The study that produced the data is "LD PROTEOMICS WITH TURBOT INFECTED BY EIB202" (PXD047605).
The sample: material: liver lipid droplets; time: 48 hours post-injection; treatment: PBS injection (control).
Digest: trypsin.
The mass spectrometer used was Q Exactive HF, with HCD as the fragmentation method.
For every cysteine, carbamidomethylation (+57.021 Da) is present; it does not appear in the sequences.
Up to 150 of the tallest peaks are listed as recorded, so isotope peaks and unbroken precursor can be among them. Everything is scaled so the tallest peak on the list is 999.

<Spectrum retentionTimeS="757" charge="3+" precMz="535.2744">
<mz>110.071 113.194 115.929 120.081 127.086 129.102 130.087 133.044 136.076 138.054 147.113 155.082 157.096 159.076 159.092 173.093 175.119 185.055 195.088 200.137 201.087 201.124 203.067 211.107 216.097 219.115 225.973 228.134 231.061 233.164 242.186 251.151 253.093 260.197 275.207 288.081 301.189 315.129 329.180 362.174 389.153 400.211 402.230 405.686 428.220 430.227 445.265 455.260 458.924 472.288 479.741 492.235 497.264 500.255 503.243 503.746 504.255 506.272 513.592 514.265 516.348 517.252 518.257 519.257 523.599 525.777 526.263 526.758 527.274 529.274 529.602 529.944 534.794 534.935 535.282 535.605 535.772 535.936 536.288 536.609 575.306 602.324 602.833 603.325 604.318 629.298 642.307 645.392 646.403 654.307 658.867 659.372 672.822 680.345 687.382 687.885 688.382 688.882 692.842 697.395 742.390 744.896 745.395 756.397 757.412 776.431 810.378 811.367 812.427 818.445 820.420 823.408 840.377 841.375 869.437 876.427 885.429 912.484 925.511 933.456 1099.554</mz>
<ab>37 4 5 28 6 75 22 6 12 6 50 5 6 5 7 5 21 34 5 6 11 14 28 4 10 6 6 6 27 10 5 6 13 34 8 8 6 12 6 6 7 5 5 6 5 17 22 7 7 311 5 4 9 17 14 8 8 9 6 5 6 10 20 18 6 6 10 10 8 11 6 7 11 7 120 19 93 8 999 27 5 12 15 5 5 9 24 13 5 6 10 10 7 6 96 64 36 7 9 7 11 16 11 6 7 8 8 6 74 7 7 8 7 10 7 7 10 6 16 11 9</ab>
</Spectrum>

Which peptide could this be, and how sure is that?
{"DN(+0.98)GIRPSSMEQLKK": "confident"}

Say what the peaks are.
129.10 y1-H2O; 130.09 y1-NH3; 147.11 y1; 203.07 a2; 231.06 b2; 275.21 y2; 288.08 b3; 362.17 b7-H2O^2; 405.69 b8-H2O^2; 516.35 y4; 529.27 prec-H2O^3; 529.60 prec-NH3^3; 602.32 y10^2; 645.39 y5; 658.87 y11^2; 659.37 y11^2+i; 687.38 y12^2; 687.89 y12^2+i; 688.38 y12^2+2i; 688.88 y12^2+3i; 744.90 y13^2; 745.40 y13^2+i; 776.43 y6; 810.38 b8-H2O

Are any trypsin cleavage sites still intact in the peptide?
1 found, after K13.

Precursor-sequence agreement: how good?
Calculation gives m/z 535.2751, hence an error of -1.4 ppm.

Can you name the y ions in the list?
y1, y2, y4, y5, y6, y10, y11, y12 and y13.